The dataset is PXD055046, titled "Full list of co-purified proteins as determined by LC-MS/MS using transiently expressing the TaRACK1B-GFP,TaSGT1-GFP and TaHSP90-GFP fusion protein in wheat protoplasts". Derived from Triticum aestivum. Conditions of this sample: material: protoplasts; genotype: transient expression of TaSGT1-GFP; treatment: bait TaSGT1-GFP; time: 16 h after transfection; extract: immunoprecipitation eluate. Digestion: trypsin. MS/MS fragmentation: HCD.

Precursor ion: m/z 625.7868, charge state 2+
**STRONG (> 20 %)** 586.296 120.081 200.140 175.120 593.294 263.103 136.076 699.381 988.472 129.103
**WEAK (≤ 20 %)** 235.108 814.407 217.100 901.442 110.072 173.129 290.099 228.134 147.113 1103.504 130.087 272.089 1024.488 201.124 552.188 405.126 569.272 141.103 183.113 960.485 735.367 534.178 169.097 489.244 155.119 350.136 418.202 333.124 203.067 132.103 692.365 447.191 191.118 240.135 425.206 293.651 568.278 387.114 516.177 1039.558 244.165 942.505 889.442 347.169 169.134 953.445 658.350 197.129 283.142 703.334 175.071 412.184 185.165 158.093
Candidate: FDSSDIPAAGDR
Match confidence: 99%
Intensity explained: 60%
Observed mass: 1249.559 Da
Annotated peaks:
120.081	immonium F
141.103	int. PA-CO
158.093	y1-NH3
169.097	int. PA
175.071	int. SS
175.120	y1
203.067	int. DS
235.108	a2
240.135	int. PAA
263.103	b2
272.089	int. DSS-H2O
290.099	int. DSS
293.651	y6++
347.169	y3
350.136	b3
405.126	int. DSSD
412.184	int. PAAGD
418.202	y4
489.244	y5
534.178	b5-H2O
552.188	b5
569.272	y6-NH3
586.296	y6
699.381	y7
814.407	y8
901.442	y9
988.472	y10
1103.504	y11
Apparently also in the isolation window: NIANM(ox)VPAYDK [z=2] - y1 147.113, b2 228.134, y3 425.206, y5 593.294, y6 692.365, y8 953.445